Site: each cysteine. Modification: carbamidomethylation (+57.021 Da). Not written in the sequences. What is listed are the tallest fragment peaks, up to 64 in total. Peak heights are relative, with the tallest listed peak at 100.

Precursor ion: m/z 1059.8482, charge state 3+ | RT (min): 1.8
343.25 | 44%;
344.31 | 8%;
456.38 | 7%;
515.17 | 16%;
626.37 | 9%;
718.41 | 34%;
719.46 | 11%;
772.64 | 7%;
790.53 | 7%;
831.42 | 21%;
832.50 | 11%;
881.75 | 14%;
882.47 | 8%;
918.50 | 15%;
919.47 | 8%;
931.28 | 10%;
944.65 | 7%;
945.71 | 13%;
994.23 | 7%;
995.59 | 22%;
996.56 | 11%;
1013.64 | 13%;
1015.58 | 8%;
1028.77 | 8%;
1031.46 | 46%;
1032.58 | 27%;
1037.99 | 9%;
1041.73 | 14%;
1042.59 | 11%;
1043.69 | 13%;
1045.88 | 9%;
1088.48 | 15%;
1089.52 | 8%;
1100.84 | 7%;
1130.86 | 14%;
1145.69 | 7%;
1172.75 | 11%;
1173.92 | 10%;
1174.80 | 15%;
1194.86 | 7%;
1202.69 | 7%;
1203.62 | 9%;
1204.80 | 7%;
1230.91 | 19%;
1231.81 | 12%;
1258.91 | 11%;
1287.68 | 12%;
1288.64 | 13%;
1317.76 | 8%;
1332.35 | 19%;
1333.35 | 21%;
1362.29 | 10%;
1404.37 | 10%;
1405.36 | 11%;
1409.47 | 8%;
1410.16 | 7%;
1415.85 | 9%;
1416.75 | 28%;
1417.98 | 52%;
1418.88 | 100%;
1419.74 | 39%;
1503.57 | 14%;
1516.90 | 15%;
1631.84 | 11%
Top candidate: SAADAVFQQLGGGDVSGAMQDIDLIM[Oxidation]DIPVK
Estimated probability: 99%
Formula: C136H221N35O48S2; Monoisotopic mass: 3176.5370 Da; Error: -4.5 ppm; Share of listed intensity explained: 55%; Cleavages seen: 20 of 30; Residues the ladder does not order: S1-V6, G17-A18, I22-D23, M26-D27, P29-K31
Ion assignments: 343.25: y3+, 456.38: y4+, 515.17: b6+, 718.41: y6+, 719.46: y6+ 13C, 790.53: b8+, 831.42: y7+, 832.50: y7+ 13C, 881.75: y16++ or b19++, 918.50: b9+, 919.47: b9+ 13C, 931.28: y17++, 944.65: y8+, 1031.46: b10+, 1032.58: b10+ 13C, 1045.88: y20++, 1088.48: b11+, 1089.52: b11+ 13C, 1130.86: y22++, 1145.69: b12+, 1172.75: y10+, 1173.92: y10+ 13C, 1194.86: y23++, 1202.69: b13+, 1230.91: b25++, 1258.91: y24++, 1287.68: y11+, 1317.76: b14+, 1332.35: y25++, 1415.85: y12+, 1416.75: b15+, 1417.98: b28++, 1503.57: b16+, 1631.84: b18+

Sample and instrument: Enzyme: trypsin. Instrument: LTQ Orbitrap Velos. MS2 resolution: low (0.5 m/z tolerance).